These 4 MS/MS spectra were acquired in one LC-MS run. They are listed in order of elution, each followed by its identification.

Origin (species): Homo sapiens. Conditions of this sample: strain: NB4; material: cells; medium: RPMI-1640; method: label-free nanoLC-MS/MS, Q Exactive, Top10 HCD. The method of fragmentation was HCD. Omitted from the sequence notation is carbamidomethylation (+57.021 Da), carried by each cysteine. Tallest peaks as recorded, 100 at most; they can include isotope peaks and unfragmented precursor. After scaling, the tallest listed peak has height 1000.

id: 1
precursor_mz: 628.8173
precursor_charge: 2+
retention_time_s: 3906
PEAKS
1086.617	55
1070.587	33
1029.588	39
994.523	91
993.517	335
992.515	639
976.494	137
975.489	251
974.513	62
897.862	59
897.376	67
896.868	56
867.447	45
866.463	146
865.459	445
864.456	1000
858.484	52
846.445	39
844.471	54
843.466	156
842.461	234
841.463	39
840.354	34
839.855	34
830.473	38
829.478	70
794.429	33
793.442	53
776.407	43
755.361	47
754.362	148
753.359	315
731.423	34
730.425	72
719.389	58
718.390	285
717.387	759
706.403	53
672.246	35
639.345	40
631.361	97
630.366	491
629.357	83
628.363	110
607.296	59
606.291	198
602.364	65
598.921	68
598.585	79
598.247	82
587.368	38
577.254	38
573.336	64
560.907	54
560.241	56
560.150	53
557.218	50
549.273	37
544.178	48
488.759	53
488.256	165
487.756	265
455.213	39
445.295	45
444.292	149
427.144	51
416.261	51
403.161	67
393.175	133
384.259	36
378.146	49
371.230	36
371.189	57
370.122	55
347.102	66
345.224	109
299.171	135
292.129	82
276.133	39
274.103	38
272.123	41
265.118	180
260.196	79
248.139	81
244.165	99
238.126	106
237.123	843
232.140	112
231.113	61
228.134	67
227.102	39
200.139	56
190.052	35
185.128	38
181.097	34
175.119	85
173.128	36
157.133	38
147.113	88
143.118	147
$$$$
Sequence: TYQFSGEVLGR
Match confidence: very strong
Molecular formula: C56H85N15O18; Taxon: Homo sapiens; Observed mass: 1255.620 Da
Fragment ions:
175.119  y1
232.140  y2
237.123  a2
238.126  a2 isotope
248.139  int. QF-CO
265.118  b2
274.103  int. SGE
276.133  int. QF
292.129  int. YQ
345.224  y3
393.175  b3
444.292  y4
445.295  y4 isotope
487.756  y9-H2O++
488.256  y9-H2O++ isotope
488.759  y9-H2O++ 2nd isotope
573.336  y5
717.387  y7
718.390  y7 isotope
719.389  y7 2nd isotope
846.445  y8-H2O
864.456  y8
865.459  y8 isotope
866.463  y8 2nd isotope
975.489  y9-NH3
976.494  y9-NH3 isotope
992.515  y9
993.517  y9 isotope
994.523  y9 2nd isotope

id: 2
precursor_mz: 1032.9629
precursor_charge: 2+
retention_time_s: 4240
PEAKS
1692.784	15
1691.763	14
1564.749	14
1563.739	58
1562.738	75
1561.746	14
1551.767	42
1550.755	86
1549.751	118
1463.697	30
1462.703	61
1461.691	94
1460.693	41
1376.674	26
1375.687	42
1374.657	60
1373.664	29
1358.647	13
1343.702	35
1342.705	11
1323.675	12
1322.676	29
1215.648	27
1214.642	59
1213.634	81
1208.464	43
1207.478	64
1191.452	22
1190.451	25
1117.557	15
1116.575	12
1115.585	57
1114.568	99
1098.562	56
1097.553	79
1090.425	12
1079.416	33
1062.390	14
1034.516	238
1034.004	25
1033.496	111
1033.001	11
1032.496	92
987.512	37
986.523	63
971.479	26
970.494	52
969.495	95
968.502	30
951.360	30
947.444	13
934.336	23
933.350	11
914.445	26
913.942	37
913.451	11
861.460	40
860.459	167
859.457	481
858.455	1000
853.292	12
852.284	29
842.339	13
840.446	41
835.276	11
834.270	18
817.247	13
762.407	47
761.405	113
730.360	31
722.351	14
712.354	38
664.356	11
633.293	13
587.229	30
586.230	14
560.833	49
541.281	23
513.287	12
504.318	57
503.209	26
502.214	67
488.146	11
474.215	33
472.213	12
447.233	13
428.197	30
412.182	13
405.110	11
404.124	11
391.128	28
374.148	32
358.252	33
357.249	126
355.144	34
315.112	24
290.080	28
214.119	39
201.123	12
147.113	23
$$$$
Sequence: VN[+0.9840]CETSCVQQPPCFPLK
Match confidence: strong
Lower-ranked matches: VNCETSCVQ[+0.9840]QPPCFPLK, very weak
The doubt is over which residue is modified.
Molecular formula: C87H137N23O29S3; Taxon: Homo sapiens; Observed mass: 2063.911 Da
Fragment ions, assuming the first:
147.113  y1
290.080  int. CE
355.144  int. PPC
357.249  y3
358.252  y3 isotope
391.128  int. CET
405.110  int. N[+0.9840]CE
502.214  int. PPCF
504.318  y4
664.356  y5
712.354  int. PPCFPL
722.351  y12-NH3++
761.405  y6
762.407  y6 isotope
834.270  b7-H2O
835.276  b7-H2O isotope
852.284  b7
853.292  b7 isotope
858.455  y7
859.457  y7 isotope
860.459  y7 2nd isotope
861.460  y7 3rd isotope
933.350  b8-H2O
934.336  b8-NH3
951.360  b8
969.495  y8-NH3
970.494  y8-NH3 isotope
986.523  y8
1062.390  b9-NH3
1079.416  b9
1097.553  y9-NH3
1098.562  y9-NH3 isotope
1114.568  y9
1190.451  b10-NH3
1191.452  b10-NH3 isotope
1207.478  b10
1213.634  y10
1214.642  y10 isotope
1215.648  y10 2nd isotope
1373.664  y11
1460.693  y12
1561.746  y13

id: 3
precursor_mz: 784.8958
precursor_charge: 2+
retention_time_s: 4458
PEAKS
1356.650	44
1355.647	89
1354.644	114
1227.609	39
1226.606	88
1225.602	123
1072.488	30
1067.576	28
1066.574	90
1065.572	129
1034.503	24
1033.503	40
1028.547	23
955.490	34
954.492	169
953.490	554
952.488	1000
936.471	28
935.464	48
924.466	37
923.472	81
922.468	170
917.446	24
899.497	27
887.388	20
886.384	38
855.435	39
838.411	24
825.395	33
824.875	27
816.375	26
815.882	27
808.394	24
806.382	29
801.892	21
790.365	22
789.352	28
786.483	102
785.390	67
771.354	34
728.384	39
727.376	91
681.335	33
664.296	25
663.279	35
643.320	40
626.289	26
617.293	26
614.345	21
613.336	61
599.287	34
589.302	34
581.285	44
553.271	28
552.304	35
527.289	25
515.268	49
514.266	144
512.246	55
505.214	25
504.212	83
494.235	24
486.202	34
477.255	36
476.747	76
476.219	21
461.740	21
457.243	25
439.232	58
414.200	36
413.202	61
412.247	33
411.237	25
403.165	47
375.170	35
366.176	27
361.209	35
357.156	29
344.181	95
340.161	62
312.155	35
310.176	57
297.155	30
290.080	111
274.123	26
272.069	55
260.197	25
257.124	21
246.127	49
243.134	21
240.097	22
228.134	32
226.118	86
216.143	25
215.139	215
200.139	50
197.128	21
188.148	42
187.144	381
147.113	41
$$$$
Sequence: TLECLPQNVGFYK
Match confidence: very strong
Molecular formula: C71H109N17O21S; Taxon: Homo sapiens; Observed mass: 1567.777 Da
Fragment ions:
147.113  y1
187.144  a2
188.148  a2 isotope
197.128  b2-H2O
215.139  b2
216.143  b2 isotope
226.118  int. PQ
243.134  int. LE
246.127  int. CL-CO
272.069  int. EC-H2O
274.123  int. CL
290.080  int. EC
310.176  y2
340.161  int. PQN
344.181  b3
403.165  int. LEC
439.232  y3-H2O
457.243  y3
476.219  a4
476.747  y8++
486.202  b4-H2O
504.212  b4
505.214  b4 isotope
514.266  y4
515.268  y4 isotope
589.302  a5
599.287  b5-H2O
613.336  y5
614.345  y5 isotope
617.293  b5
643.320  int. PQNVGF
727.376  y6
728.384  y6 isotope
838.411  y7-NH3
855.435  y7
935.464  y8-NH3
936.471  y8-NH3 isotope
952.488  y8
953.490  y8 isotope
954.492  y8 2nd isotope
955.490  y8 3rd isotope
1065.572  y9
1066.574  y9 isotope
1067.576  y9 2nd isotope
1225.602  y10
1226.606  y10 isotope
1227.609  y10 2nd isotope
1354.644  y11
1355.647  y11 isotope
1356.650  y11 2nd isotope

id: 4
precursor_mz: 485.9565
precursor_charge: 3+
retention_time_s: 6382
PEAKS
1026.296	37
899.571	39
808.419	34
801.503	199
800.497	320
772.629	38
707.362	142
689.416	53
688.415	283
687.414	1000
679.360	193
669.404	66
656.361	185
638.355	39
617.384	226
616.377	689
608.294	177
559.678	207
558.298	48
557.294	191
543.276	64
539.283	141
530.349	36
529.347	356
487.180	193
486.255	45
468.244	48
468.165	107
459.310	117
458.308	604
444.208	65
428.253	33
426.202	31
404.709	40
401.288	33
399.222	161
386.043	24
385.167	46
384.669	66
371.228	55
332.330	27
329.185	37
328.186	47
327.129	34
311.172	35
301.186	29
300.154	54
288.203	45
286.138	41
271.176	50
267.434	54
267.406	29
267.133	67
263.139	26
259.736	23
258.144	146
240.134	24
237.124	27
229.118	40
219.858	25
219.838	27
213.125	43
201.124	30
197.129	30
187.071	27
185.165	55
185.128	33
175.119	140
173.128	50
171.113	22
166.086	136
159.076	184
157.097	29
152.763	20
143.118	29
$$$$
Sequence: SAVLDAVIASAGLLR
Match confidence: very strong
Molecular formula: C64H114N18O20; Taxon: Homo sapiens; Observed mass: 1454.848 Da
Fragment ions:
143.118  int. AV-CO
159.076  b2
171.113  int. AV
175.119  y1
185.128  int. IA
187.071  int. DA
201.124  int. LD-CO
229.118  int. LD
240.134  b3-H2O
258.144  b3
271.176  y2-NH3
286.138  int. DAV
288.203  y2
300.154  int. LDA
328.186  int. VLD
371.228  b4
399.222  int. AVLD
401.288  y3
458.308  y4
459.310  y4 isotope
468.244  b5-H2O
529.347  y5
530.349  y5 isotope
539.283  b6-H2O
557.294  b6
558.298  b6 isotope
616.377  y6
617.384  y6 isotope
638.355  b7-H2O
656.361  b7
669.404  y7-H2O
687.414  y7
688.415  y7 isotope
689.416  y7 2nd isotope
800.497  y8
801.503  y8 isotope
899.571  y9